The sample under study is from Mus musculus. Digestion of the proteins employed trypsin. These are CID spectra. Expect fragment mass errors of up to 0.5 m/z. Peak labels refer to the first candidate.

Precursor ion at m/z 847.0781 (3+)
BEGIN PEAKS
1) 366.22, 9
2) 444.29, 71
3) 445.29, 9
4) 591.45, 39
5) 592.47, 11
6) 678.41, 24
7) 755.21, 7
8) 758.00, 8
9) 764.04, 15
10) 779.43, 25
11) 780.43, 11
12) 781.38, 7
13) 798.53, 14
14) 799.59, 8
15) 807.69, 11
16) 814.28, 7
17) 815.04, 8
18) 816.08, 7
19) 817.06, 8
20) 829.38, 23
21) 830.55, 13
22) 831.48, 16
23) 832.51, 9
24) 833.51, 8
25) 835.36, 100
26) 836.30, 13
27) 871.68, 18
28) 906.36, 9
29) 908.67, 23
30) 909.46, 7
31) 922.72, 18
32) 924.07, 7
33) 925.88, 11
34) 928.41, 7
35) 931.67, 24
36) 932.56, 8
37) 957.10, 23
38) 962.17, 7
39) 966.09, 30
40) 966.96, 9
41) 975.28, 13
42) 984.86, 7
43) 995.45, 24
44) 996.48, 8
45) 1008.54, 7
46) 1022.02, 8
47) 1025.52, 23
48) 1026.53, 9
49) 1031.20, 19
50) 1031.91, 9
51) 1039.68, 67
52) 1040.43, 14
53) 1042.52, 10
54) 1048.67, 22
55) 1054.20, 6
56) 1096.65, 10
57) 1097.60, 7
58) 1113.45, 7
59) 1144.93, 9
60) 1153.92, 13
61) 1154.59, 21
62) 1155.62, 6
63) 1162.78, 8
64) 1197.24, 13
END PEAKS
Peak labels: 444.29 -> y4, 591.45 -> y5, 678.41 -> y6, 779.43 -> y7, 995.45 -> y9, 1096.65 -> y10, 758.00 -> y14++, 814.28 -> y15++, 871.68 -> y16++, 984.86 -> y18++, 1162.78 -> y21++, 798.53 -> b7, 1025.52 -> b9, 1154.59 -> b10, 931.67 -> b17++, 975.28 -> b18++, 1048.67 -> b19++, 1197.24 -> b22++, 1008.54 -> b9-NH3, 764.04 -> b14-H2O++, 966.09 -> b18-H2O++, 1039.68 -> b19-H2O++, 445.29 -> y4 M+1, 799.59 -> b7 M+1, 996.48 -> y9 M+1, 1026.53 -> b9 M+1, 1097.60 -> y10 M+1, 1155.62 -> b10 M+1
Assignment: SQLQNNLNLESDSTSETSFPLSK 99%
Modified residues: none
Elemental formula: C106H171N29O43
Theoretical neutral mass: 2538.2086 Da
Share of listed intensity explained: 52%
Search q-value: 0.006
From protein: Isthmin 1, angiogenesis inhibitor (Ism1, V9GXR4)
Species: Mus musculus
Precursor neutral mass: 2538.212 Da
Peptide ends: one end was not made by the enzyme
Order not fixed by the main ion series: S1-Q2, L3-N5, N6-L7, S11-S13, S15-E16, P20-S22